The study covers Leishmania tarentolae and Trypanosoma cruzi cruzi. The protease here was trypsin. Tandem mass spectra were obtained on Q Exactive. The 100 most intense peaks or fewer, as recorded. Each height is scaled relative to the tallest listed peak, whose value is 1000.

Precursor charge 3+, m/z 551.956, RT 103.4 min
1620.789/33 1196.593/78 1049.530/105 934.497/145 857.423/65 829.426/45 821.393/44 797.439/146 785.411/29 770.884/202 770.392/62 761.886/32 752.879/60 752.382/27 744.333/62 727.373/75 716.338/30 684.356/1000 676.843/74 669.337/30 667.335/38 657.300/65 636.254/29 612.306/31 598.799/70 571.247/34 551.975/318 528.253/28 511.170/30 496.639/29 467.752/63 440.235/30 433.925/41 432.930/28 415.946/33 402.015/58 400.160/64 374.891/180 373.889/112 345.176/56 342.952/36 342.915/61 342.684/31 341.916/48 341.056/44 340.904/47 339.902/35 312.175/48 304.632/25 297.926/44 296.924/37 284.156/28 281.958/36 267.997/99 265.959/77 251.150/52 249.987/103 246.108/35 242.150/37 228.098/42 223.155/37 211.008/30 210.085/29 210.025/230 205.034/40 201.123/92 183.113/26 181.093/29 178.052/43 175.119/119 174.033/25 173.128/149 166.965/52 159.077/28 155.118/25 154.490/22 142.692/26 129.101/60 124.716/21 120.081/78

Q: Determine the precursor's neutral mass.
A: Neutral mass: 1652.846 Da; formula: (m/z − 1.00728) × 3.

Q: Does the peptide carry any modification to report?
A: No reportable modification.

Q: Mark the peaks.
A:
ion	m/z
y1 +R	175.119
y2 +H	312.175
y3 +Q	440.235
y5 +PF	684.356
y5(2+)	342.684
y6 +L	797.439
y7 +H	934.497
y7(2+)	467.752
y8 +D	1049.530
y9 +F	1196.593
y9(2+)	598.799
y11(2+) +GV	676.843
y12(2+) +T	727.373
y13(2+) +S	770.884
b2 +IS	201.123
y5-17	667.335
y13-18(2+)	761.886
b2-18	183.113
b3-18	284.156
a2	173.128
int(TG)	159.077
int(HL-28)	223.155
int(STG-18)	228.098
int(STG)	246.108
int(HL)	251.150
int(STGV)	345.176
int(FDH)	400.160
immonium F	120.081

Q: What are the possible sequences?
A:
  ISTGVFDHLPFQHR [99%]

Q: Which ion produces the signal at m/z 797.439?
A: m/z 797.439 is labelled y6, which refers to the last 6 residues (LPFQHR), charge 1+.